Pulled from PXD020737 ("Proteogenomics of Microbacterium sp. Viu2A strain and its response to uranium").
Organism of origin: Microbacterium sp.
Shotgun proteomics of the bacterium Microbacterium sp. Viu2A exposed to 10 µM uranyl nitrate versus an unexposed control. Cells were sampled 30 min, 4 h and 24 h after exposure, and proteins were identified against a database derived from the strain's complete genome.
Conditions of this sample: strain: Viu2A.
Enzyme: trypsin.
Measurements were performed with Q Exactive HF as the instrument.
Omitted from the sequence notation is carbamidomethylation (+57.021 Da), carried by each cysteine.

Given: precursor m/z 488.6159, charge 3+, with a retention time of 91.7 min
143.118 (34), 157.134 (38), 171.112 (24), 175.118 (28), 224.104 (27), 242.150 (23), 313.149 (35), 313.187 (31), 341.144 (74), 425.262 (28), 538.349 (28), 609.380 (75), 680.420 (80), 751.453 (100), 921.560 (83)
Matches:
1. ESAAAIGLAAAILHR (confidence 99%)
Formula: C64H110N20O19
Calculated mass: 1462.8256 Da
Precursor mass error: +0.2 ppm
Backbone bonds with an ion: 7 of 14
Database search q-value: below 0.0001
Neutral mass: 1462.826 Da
Stretches of unproven order: E1-I6, G7-L8, L13-H14
Annotation:
  143.118 int(IG-CO)
  171.112 int(IG)
  175.118 y1
  242.150 int(AIG)
  313.187 int(AAIG)
  341.144 b4-H2O
  425.262 y3
  538.349 y4
  609.380 y5
  680.420 y6
  751.453 y7
  921.560 y9